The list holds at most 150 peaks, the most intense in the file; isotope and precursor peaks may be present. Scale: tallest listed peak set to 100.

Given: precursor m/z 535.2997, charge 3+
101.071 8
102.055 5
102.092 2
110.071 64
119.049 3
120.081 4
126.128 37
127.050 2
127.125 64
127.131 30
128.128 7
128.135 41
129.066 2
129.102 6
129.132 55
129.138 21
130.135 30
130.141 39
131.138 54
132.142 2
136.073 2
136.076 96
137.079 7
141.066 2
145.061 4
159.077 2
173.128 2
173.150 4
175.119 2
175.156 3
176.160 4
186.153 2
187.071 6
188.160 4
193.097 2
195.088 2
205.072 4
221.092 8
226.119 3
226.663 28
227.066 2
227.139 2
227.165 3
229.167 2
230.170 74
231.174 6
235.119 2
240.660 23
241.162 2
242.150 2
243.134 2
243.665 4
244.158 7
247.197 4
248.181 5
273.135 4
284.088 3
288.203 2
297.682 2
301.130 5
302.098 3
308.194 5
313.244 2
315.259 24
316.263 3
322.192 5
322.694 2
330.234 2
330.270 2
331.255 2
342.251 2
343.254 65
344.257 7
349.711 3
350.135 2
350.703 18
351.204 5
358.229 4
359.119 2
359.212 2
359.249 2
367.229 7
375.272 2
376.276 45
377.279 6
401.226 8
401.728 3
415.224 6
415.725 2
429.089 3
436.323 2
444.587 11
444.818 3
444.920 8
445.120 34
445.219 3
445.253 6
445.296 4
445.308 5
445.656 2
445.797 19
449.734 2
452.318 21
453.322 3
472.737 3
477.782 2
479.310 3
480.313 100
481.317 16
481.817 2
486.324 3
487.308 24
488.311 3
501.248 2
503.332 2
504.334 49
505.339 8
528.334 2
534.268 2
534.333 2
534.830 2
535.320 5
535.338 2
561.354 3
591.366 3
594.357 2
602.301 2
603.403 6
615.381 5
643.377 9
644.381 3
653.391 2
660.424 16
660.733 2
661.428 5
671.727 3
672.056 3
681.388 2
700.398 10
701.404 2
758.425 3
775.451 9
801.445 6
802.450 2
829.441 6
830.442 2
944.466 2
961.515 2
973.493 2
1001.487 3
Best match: [TMT6plex]-LHYGEN[Deamidated]GVQK[TMT6plex]
Match probability: 0.99
Modifications: a TMT 6/10/11-plex tag on the N-terminus, deamidation on N6 and a TMT 6/10/11-plex tag on K10
Calculated mass: 1602.8772 Da
Error: +0.1 ppm
Explained intensity: 80%
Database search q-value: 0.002
Protein match: Semenogelin-1 (SEMG1, P04279)
Species: Homo sapiens
Order not fixed by the main ion series: none
Ions assigned:
b2 480.313
immonium Y 136.076
cleaved tag 230.170
b1 343.254
tag reporter 127.125
immonium H 110.071
tag reporter 129.132
tag reporter 131.138
y2 504.334
y1 376.276
tag reporter 128.135
tag reporter 130.141
tag reporter 126.128
tag reporter 130.135
tag reporter 127.131
a1 315.259
y2-NH3 487.308
b2(2+) 240.660
tag reporter 129.138
a2 452.318
b4(2+) 350.703
y4 660.424
b2 isotope 481.317
b4 700.398
y5 775.451
b3 643.377
internal-YG 221.092
y2 isotope 505.339
immonium Q 101.071
tag reporter 128.128
immonium Y isotope 137.079
b1 isotope 344.257
y2-NH3(2+) 244.158
b5(2+) 415.224
a5 801.445
y1 isotope 377.279
b5 829.441
y3 603.403
internal-GE 187.071
cleaved tag isotope 231.174
immonium E 102.055
b3(2+) 322.192
b4(2+) isotope 351.204
a3 615.381
y4 isotope 661.428
internal-HY 301.130
internal-HY-CO 273.135
y2-H2O 486.324
a2 isotope 453.322
b6(2+) 472.737
internal-GEN[Deamidated] 302.098
y5-NH3 758.425
internal-GEN[Deamidated]-H2O 284.088
y2-NH3 isotope 488.311
a1 isotope 316.263
b3 isotope 644.381
b7 1001.487
b2(2+) isotope 241.162
b5(2+) isotope 415.725
b6 944.466
a7 973.493
b7(2+) 501.248
precursor(2+) 802.450
tag reporter isotope 132.142
y7 961.515
internal-GEN[Deamidated]G 359.119
internal-YGE 350.135
b3(2+) isotope 322.694
internal-GE-CO 159.077
internal-YG-CO 193.097
b5 isotope 830.442
y1-NH3 359.249
b4 isotope 701.404

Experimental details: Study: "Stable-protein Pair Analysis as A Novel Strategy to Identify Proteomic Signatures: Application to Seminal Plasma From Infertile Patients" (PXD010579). Sample organism: Homo sapiens. Conditions of this sample: material: seminal plasma. Protease: trypsin. Instrument = LTQ Orbitrap Velos; fragmentation = HCD.